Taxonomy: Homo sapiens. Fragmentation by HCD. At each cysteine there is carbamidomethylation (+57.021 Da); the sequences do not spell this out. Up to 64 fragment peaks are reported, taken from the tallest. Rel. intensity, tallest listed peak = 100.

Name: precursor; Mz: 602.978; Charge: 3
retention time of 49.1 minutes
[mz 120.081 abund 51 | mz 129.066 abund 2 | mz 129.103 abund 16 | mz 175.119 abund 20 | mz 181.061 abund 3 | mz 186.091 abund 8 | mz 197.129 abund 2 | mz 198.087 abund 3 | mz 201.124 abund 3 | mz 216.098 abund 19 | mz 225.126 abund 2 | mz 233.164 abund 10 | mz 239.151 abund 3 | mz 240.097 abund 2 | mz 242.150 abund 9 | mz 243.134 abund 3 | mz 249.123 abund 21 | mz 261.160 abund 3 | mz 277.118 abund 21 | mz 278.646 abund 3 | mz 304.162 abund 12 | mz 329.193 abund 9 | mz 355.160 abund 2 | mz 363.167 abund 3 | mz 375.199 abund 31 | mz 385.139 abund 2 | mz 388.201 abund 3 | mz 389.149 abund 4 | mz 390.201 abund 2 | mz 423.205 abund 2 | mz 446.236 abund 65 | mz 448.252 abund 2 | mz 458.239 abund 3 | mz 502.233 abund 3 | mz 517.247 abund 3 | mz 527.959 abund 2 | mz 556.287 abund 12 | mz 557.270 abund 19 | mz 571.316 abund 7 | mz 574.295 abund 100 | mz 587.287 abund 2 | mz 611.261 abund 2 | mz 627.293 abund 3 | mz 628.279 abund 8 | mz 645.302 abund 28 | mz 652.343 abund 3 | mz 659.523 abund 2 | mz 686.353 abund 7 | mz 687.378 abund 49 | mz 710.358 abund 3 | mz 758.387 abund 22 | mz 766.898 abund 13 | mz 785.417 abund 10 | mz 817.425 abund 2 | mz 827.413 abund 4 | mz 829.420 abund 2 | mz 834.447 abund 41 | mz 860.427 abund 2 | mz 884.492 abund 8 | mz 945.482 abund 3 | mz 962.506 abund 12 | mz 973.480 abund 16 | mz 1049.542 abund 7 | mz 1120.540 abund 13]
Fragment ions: 175.119 = y1 +R, 304.162 = y2 +E, 375.199 = y3 +A, 446.236 = y4 +A, 574.295 = y5 +Q, 687.378 = y6 +L, 834.447 = y7 +F, 962.506 = y8 +Q, 1049.542 = y9 +S, 710.358 = y12++ +EQI, 388.201 = b3 +KQM, 517.247 = b4 +E, 645.302 = b5 +Q, 758.387 = b6 +I, 973.480 = b8 +SQ, 1120.540 = b9 +F, 556.287 = y5-H2O, 557.270 = y5-NH3, 278.646 = y5-H2O++, 817.425 = y7-NH3, 945.482 = y8-NH3, 239.151 = b2-H2O, 120.081 = b2-H2O++, 186.091 = b3-NH3++, 627.293 = b5-H2O, 628.279 = b5-NH3, 827.413 = b7-H2O, 198.087 = SQ-H2O internal, 201.124 = IS internal, 216.098 = SQ internal, 233.164 = FL-CO internal, 242.150 = QI internal, 261.160 = FL internal, 363.167 = SQF internal, 389.149 = QME internal, 502.233 = MEQI internal
Shortlist:
* KQMEQISQFLQAAER (99%)
Calculated monoisotopic mass: 1805.9094 Da
Source protein: Transgelin-2 (TAGLN2, P37802)
Location: 88-102
Species: Homo sapiens
Precursor neutral mass: 1805.912 Da
Residues the ladder does not order: K1-M3